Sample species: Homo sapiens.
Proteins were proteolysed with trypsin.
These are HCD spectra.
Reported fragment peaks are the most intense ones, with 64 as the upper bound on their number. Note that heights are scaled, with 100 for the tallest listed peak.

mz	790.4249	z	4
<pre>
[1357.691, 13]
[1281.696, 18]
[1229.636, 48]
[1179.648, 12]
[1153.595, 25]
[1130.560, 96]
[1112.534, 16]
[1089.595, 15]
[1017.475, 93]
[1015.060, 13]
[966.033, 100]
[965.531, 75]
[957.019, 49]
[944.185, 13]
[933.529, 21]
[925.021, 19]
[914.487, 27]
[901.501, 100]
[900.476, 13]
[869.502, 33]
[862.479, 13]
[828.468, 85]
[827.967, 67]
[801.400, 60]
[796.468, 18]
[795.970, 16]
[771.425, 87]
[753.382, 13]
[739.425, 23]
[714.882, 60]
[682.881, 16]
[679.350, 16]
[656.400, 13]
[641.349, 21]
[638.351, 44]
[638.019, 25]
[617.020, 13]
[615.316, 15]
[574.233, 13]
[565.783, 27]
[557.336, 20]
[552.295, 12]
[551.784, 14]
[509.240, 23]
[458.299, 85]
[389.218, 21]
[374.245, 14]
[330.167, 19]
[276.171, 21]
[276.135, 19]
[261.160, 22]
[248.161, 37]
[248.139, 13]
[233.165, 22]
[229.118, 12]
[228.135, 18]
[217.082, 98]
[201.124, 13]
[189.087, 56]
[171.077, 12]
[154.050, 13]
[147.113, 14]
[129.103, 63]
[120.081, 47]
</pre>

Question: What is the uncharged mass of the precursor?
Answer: Multiplying (m/z − 1.00728) by 4 gives a neutral mass of 3157.670 Da.

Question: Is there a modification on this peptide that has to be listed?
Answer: Yep: oxidation on M20.

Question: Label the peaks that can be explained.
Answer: Imm-F = 120.081, y1-H2O = 129.103, y1 = 147.113, a2 = 189.087, internal VT = 201.124, b2 = 217.082, internal VQ = 228.135, internal ID = 229.118, internal FL-CO = 233.165, internal QF-CO = 248.139, y2 = 248.161, internal FL = 261.160, internal QF = 276.135, internal FK = 276.171, b3 = 330.167, internal FLL = 374.245, internal QFL = 389.218, y4 = 458.299, b9++ = 509.240, b10++ = 565.783, b5 = 574.233, b11++ = 615.316, y10++ = 641.349, b12++ = 679.350, y11-CH4SO++ = 682.881, y11++ = 714.882, y12-CH4SO++ = 739.425, y12++ = 771.425, y13-CH4SO++ = 795.970, y13-CH4SO++ isotope = 796.468, b7 = 801.400, y13++ = 827.967, y13++ isotope = 828.468, y7 = 862.479, y14-CH4SO++ = 869.502, y14++ = 901.501, y15-CH4SO++ = 933.529, y15-NH3++ = 957.019, y15++ = 965.531, y15++ isotope = 966.033, y16++ = 1015.060, b9 = 1017.475, y9-CH4SO = 1089.595, b10 = 1130.560, y9 = 1153.595, y19++ = 1179.648, b11 = 1229.636, y10 = 1281.696, b12 = 1357.691

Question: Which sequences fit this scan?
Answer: SEIDEKVTDLVQFLLFKYQM[Oxidation]KEPITK (99%)

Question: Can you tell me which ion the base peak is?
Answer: m/z 901.501 is due to y14++, that is, the last 14 residues (FLLFKYQMKEPITK), charge 2+.

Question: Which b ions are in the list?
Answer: b2, b3, b5, b7, b9, b10, b11 and b12.